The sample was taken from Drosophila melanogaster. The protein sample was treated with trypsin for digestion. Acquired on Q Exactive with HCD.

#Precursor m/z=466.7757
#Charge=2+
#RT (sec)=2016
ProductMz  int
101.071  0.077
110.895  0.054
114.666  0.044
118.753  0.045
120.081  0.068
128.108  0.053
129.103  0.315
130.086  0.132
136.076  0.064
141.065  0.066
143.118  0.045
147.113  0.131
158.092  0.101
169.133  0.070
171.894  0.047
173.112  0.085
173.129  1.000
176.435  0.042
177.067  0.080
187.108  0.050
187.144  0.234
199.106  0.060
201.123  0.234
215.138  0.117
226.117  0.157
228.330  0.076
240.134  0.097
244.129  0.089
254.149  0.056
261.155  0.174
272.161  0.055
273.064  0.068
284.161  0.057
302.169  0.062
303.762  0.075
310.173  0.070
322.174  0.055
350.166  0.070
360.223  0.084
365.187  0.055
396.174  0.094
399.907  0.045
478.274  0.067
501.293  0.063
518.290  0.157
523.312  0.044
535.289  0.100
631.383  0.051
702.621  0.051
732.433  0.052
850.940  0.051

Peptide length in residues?
Length: 9 residues.

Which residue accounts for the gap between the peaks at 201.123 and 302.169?
The two peaks differ by 101.046; this matches threonine (T), residue mass 101.048.

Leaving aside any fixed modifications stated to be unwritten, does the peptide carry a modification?
No, nothing to report.

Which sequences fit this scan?
SLTLGTVNK
Certainty: confident, 99%

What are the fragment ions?
- 147.113: y1
- 261.155: y2
- 360.223: y3
- 518.290: y5
- 631.383: y6
- 732.433: y7
- 201.123: b2
- 302.169: b3
- 129.103: y1-H2O
- 130.086: y1-NH3
- 244.129: y2-NH3
- 284.161: b3-H2O
- 173.129: a2
- 187.144: int LT-CO
- 215.138: int LT
- 254.149: int TLG-H2O
- 272.161: int TLG

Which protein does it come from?
FI24493p1 (CG5653-RA, T1W043), residues 292 to 300 (not unique: other genes encoding it, 2).

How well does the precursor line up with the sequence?
Error +3.2 ppm vs. calculated m/z 466.7742.

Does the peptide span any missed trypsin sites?
Zero.